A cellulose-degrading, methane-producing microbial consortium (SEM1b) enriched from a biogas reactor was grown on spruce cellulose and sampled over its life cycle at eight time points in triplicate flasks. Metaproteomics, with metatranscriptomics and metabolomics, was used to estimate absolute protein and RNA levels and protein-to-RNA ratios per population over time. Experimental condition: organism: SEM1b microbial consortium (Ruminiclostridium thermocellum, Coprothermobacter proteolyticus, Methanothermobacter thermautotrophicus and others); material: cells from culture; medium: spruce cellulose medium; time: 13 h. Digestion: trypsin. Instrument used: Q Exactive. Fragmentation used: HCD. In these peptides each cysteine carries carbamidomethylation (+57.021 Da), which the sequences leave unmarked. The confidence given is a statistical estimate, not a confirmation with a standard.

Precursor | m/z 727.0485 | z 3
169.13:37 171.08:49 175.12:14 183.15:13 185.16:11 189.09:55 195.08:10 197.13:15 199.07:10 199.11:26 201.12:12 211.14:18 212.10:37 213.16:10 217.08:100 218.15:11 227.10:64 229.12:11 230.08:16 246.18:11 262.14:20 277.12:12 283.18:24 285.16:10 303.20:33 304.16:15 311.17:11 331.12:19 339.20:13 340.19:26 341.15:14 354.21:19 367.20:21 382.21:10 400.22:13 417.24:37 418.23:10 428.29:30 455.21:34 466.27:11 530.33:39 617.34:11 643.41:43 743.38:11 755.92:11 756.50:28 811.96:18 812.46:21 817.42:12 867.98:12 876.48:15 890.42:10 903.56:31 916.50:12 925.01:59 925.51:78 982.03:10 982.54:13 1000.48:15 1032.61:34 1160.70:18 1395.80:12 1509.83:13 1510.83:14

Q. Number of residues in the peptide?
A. It has 19 residues.

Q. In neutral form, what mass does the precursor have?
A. Taking the proton mass 1.00728 off the m/z and then multiplying by 3 gives 2178.124 Da.

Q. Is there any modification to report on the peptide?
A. No, nothing to report.

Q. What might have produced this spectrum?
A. TDNPELDSFKEFLLLNGVK
How sure: 99%

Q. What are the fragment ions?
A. 217.08: b2, 925.51: y16++ iso1, 227.10: internal PE, 925.01: y16++, 189.09: a2, 643.41: y6, 530.33: y5, 417.24: y4, 212.10: internal NP, 455.21: internal PELD, 1032.61: y9, 303.20: y3, 903.56: y8, 756.50: y7, 199.11: internal PE-CO, 340.19: internal PEL, 812.46: y14++ iso1, 331.12: b3, 1160.70: y10, 811.96: y14++, 230.08: internal DN, 876.48: y15++, 341.15: internal NPE, 1510.83: y13 iso1, 982.54: y17++ iso1, 400.22: y4-NH3, 1509.83: y13, 201.12: internal LD-CO, 916.50: y16-NH3++, 277.12: internal EF, 229.12: internal LD, 246.18: y2, 982.03: y17++, 199.07: b2-H2O, 285.16: internal LNG

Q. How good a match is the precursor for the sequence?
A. The error is +1.3 ppm, given a calculated m/z of 727.0476.

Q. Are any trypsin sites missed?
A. 1, after K10.